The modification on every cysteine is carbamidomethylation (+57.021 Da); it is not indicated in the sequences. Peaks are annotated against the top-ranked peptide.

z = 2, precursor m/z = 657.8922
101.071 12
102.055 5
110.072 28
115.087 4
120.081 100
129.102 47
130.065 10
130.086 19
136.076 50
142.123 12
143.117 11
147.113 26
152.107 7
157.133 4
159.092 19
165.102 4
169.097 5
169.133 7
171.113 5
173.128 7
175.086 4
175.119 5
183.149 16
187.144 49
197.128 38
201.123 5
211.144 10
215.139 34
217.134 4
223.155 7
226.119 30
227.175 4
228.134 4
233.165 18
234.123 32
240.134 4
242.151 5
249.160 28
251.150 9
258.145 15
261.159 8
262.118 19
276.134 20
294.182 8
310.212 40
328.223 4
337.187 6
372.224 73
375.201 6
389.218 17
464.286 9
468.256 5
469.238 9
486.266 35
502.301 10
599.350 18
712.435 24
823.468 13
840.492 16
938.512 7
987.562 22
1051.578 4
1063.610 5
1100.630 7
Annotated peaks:
m/z 147.11: y1 +K
m/z 372.22: y3 +PQ
m/z 486.27: y4 +N
m/z 599.35: y5 +I
m/z 712.44: y6 +L
m/z 840.49: y7 +Q
m/z 987.56: y8 +F
m/z 215.14: b2 +LT
m/z 328.22: b3 +L
m/z 129.10: y1-H2O
m/z 130.09: y1-NH3
m/z 258.15: y2-NH3
m/z 468.26: y4-H2O
m/z 469.24: y4-NH3
m/z 823.47: y7-NH3
m/z 197.13: b2-H2O
m/z 310.21: b3-H2O
m/z 187.14: a2
m/z 226.12: internal-PQ
m/z 227.18: internal-LI
m/z 228.13: internal-IN
m/z 233.17: internal-LF-CO
m/z 242.15: internal-QL
m/z 261.16: internal-LF
m/z 276.13: internal-FQ
m/z 389.22: internal-LFQ
m/z 502.30: internal-LFQL
m/z 101.07: Imm-Q
m/z 120.08: Imm-F
Suggested sequence: LTLFQLINPQK (0.99)
Theoretical neutral mass: 1313.7707 Da; Backbone bonds with an ion: 8 of 10

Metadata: Cleavage enzyme: trypsin. The peptides were measured on Q Exactive. Multiply charged fragments may be listed at their singly charged m/z, since the data were charge-deconvoluted.